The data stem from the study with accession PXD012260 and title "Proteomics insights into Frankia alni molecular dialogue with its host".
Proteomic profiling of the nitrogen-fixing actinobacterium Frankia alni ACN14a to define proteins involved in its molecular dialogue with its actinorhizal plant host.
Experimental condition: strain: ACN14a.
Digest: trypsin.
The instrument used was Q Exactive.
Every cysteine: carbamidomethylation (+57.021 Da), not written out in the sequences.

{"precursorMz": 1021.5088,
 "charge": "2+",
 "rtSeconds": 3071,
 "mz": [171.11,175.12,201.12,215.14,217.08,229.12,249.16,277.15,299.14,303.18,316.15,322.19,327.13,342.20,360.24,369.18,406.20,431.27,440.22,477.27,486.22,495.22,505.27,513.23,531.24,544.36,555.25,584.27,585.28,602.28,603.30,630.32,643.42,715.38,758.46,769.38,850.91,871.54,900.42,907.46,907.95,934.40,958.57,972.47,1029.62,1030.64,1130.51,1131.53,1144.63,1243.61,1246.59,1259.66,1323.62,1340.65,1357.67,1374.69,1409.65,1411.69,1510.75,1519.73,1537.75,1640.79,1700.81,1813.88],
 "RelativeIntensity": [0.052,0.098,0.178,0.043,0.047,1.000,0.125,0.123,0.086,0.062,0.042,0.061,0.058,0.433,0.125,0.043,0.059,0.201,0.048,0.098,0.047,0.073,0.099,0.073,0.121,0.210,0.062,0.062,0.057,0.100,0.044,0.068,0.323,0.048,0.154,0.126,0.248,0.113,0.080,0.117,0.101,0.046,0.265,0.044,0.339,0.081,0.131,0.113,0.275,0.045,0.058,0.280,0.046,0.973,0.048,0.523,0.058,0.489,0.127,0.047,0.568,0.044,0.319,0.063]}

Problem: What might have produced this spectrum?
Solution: VEIYYDDDASLDVLAGRK (0.99)

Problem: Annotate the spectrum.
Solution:
201.12 → a2
229.12 → b2
249.16 → IY-CO internal
277.15 → IY internal
299.14 → YY-CO internal
316.15 → SLD internal
327.13 → YY internal
342.20 → b3
360.24 → y3
406.20 → EIY internal
431.27 → y4
440.22 → IYY internal
477.27 → a4
505.27 → b4
544.36 → y5
555.25 → IYYD internal
643.42 → y6
758.46 → y7
769.38 → y14^2+
850.91 → y15^2+
871.54 → y8
907.46 → y16^2+
958.57 → y9
1144.63 → y11
1259.66 → y12
1374.69 → y13
1519.73 → y14-H2O
1537.75 → y14
1700.81 → y15
Likely co-fragmented peptide: VAGSSEVAPITETAYNEFR, charge 2, m/z 1021.00; its peaks: b2 171.11, y1 175.12, y2 322.19, b6 531.24, y7 900.42, y9 1130.51, y11 1340.65, y12 1411.69, y13 1510.75